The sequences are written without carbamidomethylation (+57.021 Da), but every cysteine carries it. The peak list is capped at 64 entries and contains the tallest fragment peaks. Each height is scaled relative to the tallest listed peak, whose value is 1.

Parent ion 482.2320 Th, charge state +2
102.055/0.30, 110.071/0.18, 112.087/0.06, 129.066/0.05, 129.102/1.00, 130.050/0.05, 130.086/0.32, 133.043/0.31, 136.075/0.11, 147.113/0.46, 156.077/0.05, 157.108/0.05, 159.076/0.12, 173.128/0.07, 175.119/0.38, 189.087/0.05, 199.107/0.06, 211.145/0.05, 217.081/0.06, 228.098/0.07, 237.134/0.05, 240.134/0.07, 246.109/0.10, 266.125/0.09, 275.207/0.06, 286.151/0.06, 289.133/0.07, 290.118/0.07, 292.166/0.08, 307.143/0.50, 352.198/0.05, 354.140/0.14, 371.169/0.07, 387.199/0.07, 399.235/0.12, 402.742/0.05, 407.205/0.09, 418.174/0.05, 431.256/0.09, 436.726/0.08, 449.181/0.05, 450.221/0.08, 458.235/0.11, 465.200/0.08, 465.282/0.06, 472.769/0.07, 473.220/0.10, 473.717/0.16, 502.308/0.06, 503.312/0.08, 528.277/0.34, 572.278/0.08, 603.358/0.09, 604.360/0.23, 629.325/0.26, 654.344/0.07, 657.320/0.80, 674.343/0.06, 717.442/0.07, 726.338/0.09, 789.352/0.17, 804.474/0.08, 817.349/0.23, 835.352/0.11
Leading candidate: REIEECK (confidence 98%)
Elemental formula: C38H66N12O15S
Calculated mass: 962.4491 Da
Intensity explained: 57%
Neutral mass: 962.449 Da
Specificity: one end was not made by the enzyme
Residues whose order the peaks leave open: R1-E2
Peak identities: y1+ (147.11), y2+ (307.14), b2+ (286.15), b3+ (399.24), b4+ (528.28), b5+ (657.32), b6+ (817.35), y1-H2O+ (129.10), y1-NH3+ (130.09), y2-H2O+ (289.13), y2-NH3+ (290.12), y3-H2O+ (418.17), a5+ (629.33), a6+ (789.35), precursor-NH3++ (473.72), imm. E (102.06), imm. R-NH3 (112.09), imm. C(cam) (133.04)

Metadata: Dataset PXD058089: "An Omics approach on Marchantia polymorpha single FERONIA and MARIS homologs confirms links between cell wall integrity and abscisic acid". The material is from Marchantia polymorpha. Sample conditions: run type: fraction series; material: thallus with rhizoids; pooled conditions: Tak-1, Tak-2, Mpfer-1, Mpmri-1; extract: strong cation exchange fractionation; fraction: SCX fraction 8. Proteins were cut into peptides with trypsin. Fragmentation was carried out by HCD, with Q Exactive Plus as the instrument.